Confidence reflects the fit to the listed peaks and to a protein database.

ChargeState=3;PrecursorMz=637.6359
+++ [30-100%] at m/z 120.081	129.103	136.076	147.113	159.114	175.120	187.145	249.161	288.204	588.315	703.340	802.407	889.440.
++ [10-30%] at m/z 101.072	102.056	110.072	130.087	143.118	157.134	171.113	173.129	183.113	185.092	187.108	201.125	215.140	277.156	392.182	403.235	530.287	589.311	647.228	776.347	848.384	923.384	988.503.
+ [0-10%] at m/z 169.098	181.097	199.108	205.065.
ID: LYDPTEGM[Oxidation]VSVDGQDIR 99%
Modified residues: oxidation on M8
Theoretical neutral mass: 1909.8728 Da
Mass error: +6.9 ppm
Explained intensity: 68%
Cleavages seen: 11 of 16
From protein: ATP-dependent translocase ABCB1 (ABCB1, P08183)
Protein's organism: Homo sapiens
Residues whose order the peaks leave open: L1-Y2, P4-G7, G13-Q14
Annotated peaks:
- 175.120: y1 +R
- 288.204: y2 +I
- 403.235: y3 +D
- 588.315: y5 +GQ
- 703.340: y6 +D
- 802.407: y7 +V
- 889.440: y8 +S
- 988.503: y9 +V
- 277.156: b2 +LY
- 392.182: b3 +D
- 776.347: b7
- 923.384: b8 +M[Oxidation]
- 249.161: a2
- 159.114: int. VS-CO
- 169.098: int. VS-H2O
- 171.113: int. PT-CO
- 181.097: int. PT-H2O
- 187.108: int. VS
- 199.108: int. PT
- 205.065: int. GM[Oxidation]
- 101.072: immonium Q
- 102.056: immonium E
- 136.076: immonium Y

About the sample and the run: The sample is from Homo sapiens. Experimental condition: method: Q Exactive, LC-MS/MS. The peptides result from digestion with trypsin. The fragmentation method was HCD.